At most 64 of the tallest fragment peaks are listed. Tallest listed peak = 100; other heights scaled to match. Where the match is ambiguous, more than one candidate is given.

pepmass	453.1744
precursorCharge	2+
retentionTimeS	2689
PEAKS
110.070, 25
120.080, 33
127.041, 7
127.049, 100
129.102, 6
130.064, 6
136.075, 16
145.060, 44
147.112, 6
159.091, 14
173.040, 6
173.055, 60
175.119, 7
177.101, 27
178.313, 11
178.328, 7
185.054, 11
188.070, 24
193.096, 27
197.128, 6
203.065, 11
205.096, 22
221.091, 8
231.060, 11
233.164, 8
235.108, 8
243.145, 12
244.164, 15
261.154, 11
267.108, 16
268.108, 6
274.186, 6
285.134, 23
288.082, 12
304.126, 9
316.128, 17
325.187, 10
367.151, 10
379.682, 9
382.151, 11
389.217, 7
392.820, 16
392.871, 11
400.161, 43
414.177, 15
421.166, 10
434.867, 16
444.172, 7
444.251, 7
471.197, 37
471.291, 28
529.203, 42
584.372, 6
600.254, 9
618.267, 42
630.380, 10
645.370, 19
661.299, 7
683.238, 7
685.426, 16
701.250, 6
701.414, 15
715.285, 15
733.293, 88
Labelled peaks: 110.070 is imm(H), 120.080 is imm(F), 145.060 is a2, 159.091 is imm(W), 173.055 is b2, 205.096 is y1, 288.082 is b3, 316.128 is y2-H2O, 367.151 is y5++, 400.161 is DFH internal, 414.177 is FHE internal, 444.172 is prec-H2O++, 471.197 is y3, 529.203 is DFHE internal, 600.254 is y4-H2O, 618.267 is y4, 683.238 is b6-H2O, 701.250 is b6, 715.285 is y5-H2O, 733.293 is y5
Leading candidate: GDDFHEW (80%)
Neutral mass: 904.334 Da

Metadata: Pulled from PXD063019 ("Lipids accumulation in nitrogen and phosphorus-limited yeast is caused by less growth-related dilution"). Organisms in this study: Yarrowia lipolytica and Rhodotorula toruloides. Digested with trypsin. Ion dissociation was performed by HCD.